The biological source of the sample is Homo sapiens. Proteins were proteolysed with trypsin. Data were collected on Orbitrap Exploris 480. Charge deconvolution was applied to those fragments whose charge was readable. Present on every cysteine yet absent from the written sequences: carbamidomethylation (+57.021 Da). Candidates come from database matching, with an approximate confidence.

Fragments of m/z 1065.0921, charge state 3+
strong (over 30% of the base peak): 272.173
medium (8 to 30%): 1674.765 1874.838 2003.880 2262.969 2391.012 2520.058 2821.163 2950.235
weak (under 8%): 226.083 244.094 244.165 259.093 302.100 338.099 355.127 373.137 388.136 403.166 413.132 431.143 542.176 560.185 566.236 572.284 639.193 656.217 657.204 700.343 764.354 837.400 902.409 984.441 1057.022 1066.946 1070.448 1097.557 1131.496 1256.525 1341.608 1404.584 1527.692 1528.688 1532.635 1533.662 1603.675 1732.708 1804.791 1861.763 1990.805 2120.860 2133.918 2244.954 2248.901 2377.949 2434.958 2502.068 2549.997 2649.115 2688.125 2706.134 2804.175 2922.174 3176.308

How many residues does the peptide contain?
The peptide has 27 residues.

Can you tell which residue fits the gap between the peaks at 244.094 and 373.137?
The spacing comes out at 129.043. That corresponds to glutamate (E), residue mass 129.043.

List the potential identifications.
ENEN[Deamidated]GEEEEEEAEFGEEDLFHQQGDPR
Chance of being right: 98%
Next best: n/a

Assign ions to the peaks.
y2 +PR 272.173 | y5 +QGD 572.284 | y6 +Q 700.343 | y7 +H 837.400 | y9 +LF 1097.557 | y11 +ED 1341.608 | y13 +GE 1527.692 | y13^2 764.354 | y14 +F 1674.765 | y15^2 +E 902.409 | y16 +A 1874.838 | y17 +E 2003.880 | y19^2 +EE 1131.496 | y20 +E 2391.012 | y21 +E 2520.058 | y22 +E 2649.115 | y23 +G 2706.134 | y24 +N[Deamidated] 2821.163 | y25 +E 2950.235 | y26^2 +N 1532.635 | b2 +EN 244.094 | b3 +E 373.137 | b25 2922.174 | y19-NH3 2244.954 | y21-H2O 2502.068 | y23-H2O 2688.125 | y24-NH3 2804.175 | b2-H2O 226.083 | b3-H2O 355.127 | b6-H2O 656.217 | b6-NH3 657.204 | internal EE 259.093 | internal EN[Deamidated]G 302.100 | internal EEE 388.136 | internal EN[Deamidated]GE 431.143 | y13 iso1 1528.688

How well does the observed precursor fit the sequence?
The theoretical value, m/z 1065.0923, yields a relative error of -0.2 ppm.